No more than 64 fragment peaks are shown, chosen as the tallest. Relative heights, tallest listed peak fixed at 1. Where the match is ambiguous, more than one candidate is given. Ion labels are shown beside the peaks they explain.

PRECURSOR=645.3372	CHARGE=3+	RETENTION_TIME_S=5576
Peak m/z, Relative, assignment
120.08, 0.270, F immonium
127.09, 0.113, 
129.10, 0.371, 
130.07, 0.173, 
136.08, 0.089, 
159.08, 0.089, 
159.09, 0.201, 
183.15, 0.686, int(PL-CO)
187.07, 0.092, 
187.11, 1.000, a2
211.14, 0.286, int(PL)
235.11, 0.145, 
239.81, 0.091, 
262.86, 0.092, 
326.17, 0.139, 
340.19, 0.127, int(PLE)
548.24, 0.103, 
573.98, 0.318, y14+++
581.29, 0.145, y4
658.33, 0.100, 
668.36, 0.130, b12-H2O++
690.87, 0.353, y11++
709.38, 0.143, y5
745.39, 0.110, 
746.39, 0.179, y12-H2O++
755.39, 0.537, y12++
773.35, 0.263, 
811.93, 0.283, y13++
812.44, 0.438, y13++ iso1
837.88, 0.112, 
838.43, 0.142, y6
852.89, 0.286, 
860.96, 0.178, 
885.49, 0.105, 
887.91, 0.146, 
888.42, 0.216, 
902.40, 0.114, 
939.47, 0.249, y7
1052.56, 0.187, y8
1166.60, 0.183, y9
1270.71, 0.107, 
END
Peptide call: DVPLETLNLTEKQRFM
How sure: almost certain, 99%
Modified residues: none
Share of listed intensity explained: 62%
Bonds covered: 10 of 15
Taxon: Trichoplusia ni
Measured neutral mass: 1932.990 Da
Residues whose order the peaks leave open: D1-V2, T6-L7, Q13-M16

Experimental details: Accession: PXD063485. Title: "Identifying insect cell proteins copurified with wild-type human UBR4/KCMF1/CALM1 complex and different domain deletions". Organism of origin: Trichoplusia ni. Conditions of this sample: strain: High Five cells; material: purified recombinant human UBR4/KCMF1/CALM1 complex with copurified insect proteins; extract: HisTrap affinity and size-exclusion purification. Enzymatic digestion was performed using Asp-N. Spectra from Orbitrap Exploris 480, fragmentation method HCD.